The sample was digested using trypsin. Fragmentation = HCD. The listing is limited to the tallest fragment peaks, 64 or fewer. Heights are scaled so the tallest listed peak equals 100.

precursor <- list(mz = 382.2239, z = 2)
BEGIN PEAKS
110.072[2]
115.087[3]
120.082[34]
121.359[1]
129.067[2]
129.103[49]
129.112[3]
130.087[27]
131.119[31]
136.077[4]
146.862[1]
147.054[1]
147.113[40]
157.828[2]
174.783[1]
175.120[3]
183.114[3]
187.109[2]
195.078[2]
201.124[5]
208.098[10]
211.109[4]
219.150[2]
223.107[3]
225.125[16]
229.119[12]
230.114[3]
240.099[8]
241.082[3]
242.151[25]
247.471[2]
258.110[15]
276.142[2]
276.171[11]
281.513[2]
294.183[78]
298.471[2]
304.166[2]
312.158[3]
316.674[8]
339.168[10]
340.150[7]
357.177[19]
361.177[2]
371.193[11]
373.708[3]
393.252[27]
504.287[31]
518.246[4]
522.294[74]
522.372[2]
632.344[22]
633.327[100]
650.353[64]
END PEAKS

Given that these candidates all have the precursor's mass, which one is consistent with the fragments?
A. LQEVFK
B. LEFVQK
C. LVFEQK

The answer is LQEVFK, option A. Matches among the b and y ions: 7 for A, 2 for B and 3 for C.

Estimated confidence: confident, 99%
Annotation: {"120.08": "imm(F)", "129.10": "y1-H2O+", "130.09": "y1-NH3+", "147.11": "y1+", "201.12": "int. EV-CO", "211.11": "int. EV-H2O", "225.13": "b2-NH3+", "229.12": "int. EV", "230.11": "int. QE-CO", "240.10": "int. QE-H2O", "242.15": "b2+", "258.11": "int. QE", "276.17": "y2-H2O+", "294.18": "y2+", "316.67": "y5-H2O++", "339.17": "int. QEV-H2O", "357.18": "int. QEV", "371.19": "b3+", "373.71": "precursor-NH3++", "393.25": "y3+", "504.29": "y4-H2O+", "522.29": "y4+", "632.34": "y5-H2O+", "633.33": "y5-NH3+", "650.35": "y5+"}